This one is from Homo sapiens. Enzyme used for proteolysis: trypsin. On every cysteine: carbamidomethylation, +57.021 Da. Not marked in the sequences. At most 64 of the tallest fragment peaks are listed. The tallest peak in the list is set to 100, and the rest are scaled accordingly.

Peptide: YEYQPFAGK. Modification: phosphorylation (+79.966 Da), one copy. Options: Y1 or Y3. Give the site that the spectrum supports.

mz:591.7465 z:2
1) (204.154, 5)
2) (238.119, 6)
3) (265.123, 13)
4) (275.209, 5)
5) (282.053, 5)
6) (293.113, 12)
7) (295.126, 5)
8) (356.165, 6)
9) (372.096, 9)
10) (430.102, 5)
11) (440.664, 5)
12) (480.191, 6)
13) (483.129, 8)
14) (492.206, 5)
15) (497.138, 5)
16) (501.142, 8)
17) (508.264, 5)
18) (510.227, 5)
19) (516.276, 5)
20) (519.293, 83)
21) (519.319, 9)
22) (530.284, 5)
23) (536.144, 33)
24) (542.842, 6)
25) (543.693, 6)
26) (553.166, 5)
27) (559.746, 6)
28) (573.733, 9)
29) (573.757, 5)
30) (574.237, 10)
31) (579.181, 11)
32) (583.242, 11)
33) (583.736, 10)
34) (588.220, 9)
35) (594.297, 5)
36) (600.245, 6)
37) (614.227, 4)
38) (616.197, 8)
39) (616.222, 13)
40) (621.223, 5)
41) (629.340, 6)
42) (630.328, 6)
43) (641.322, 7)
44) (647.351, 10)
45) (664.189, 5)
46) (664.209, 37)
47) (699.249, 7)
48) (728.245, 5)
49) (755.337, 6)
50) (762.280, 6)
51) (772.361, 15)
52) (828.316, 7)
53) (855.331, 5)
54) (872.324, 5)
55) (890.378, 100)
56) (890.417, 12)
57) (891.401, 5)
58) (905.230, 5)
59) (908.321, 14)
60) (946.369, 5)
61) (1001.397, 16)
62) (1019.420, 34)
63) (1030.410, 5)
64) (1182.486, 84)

Assigned site Y3: YEY[Phospho]QPFAGK. b2 at 293.113, y7 at 890.378 and y8 at 1019.420 will fit Y3 but will not fit Y1.

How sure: 99%
Matched peaks:
- 293.113: b2
- 372.096: int. Y[Phospho]Q
- 483.129: int. EY[Phospho]Q-H2O
- 501.142: int. EY[Phospho]Q
- 519.293: y5
- 536.144: b3
- 630.328: y6-NH3
- 647.351: y6
- 664.209: b4
- 890.378: y7
- 908.321: b6
- 1019.420: y8
- 1182.486: prec